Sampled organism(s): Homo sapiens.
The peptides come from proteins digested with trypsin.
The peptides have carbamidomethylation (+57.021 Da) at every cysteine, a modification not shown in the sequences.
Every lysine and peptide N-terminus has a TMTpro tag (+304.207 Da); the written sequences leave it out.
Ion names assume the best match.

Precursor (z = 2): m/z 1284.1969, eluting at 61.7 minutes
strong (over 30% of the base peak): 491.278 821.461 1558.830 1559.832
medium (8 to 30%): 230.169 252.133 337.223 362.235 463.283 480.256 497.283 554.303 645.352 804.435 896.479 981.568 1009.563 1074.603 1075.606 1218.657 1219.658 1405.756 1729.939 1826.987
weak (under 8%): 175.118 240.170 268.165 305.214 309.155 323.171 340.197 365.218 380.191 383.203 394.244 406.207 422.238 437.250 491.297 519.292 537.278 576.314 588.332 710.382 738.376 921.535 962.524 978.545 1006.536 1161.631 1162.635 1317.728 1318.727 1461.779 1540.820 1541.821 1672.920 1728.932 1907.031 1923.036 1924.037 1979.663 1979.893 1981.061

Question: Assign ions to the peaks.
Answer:
* 175.12 = y1
* 252.13 = int(PGP)
* 268.17 = int(PGL)
* 305.21 = intact tag
* 309.16 = int(GPPG)
* 323.17 = int(PPGA)
* 362.24 = b1
* 365.22 = int(PPGL)
* 383.20 = y4-NH3
* 406.21 = int(PGPPG)
* 422.24 = int(PGLPG)
* 463.28 = a2
* 480.26 = y5-NH3
* 491.28 = b2
* 497.28 = y5
* 519.29 = int(PGPPGL)
* 537.28 = y6-NH3
* 554.30 = y6
* 588.33 = b3
* 645.35 = b4
* 804.44 = y9-NH3
* 821.46 = y9
* 896.48 = b7
* 981.57 = a8
* 1009.56 = b8
* 1074.60 = y12
* 1075.61 = y12 isotope
* 1161.63 = y13
* 1162.64 = y13 isotope
* 1218.66 = y14
* 1219.66 = y14 isotope
* 1317.73 = y15
* 1461.78 = y17
* 1540.82 = y18-H2O
* 1541.82 = y18-H2O isotope
* 1558.83 = y18
* 1728.93 = y20
* 1923.04 = y22
* 1924.04 = y22 isotope

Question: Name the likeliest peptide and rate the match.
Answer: GEPGPPGLPGSVGSPGVPGIGPPGAR
Posterior probability: 99%
Other possibilities: nothing close

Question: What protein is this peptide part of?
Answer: Collagen alpha-1(IV) chain (COL4A1, P02462), residues 782 to 807.

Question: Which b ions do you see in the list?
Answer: b1, b2, b3, b4, b7 and b8.

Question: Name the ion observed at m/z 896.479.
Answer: The ion b7 accounts for m/z 896.479: the first 7 residues (GEPGPPG), charge 1+.

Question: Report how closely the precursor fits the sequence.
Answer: Theoretical m/z = 1284.1987, thus error = -1.4 ppm.